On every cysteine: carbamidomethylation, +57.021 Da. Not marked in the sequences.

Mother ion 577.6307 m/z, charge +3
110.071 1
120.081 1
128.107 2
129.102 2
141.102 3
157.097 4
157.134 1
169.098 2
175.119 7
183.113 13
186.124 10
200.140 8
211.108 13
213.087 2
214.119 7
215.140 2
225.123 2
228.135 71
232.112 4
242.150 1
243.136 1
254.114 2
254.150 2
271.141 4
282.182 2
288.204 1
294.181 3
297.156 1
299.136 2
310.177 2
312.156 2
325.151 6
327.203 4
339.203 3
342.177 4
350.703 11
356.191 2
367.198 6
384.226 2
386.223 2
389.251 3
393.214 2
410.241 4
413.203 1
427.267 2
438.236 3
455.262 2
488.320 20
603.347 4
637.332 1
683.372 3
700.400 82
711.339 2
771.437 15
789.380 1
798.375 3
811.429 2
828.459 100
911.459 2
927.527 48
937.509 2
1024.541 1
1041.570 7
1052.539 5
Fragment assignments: 175.119 y1+ +R | 789.380 y7+ | 232.112 a2+
Top candidate: CVIALQEKDVDGLDR (low) or VQGAGGQNMRDRATIR at M+1 (very low)

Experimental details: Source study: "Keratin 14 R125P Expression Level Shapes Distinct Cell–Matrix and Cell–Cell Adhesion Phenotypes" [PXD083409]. This sample is of Homo sapiens origin. Sample details: material: integrin adhesion complexes from keratinocytes; time: 72 h culture; extract: DTBP-crosslinked integrin adhesion complex isolation, in-gel trypsin digestion. For digestion, trypsin was used. Spectra were acquired on Q Exactive HF.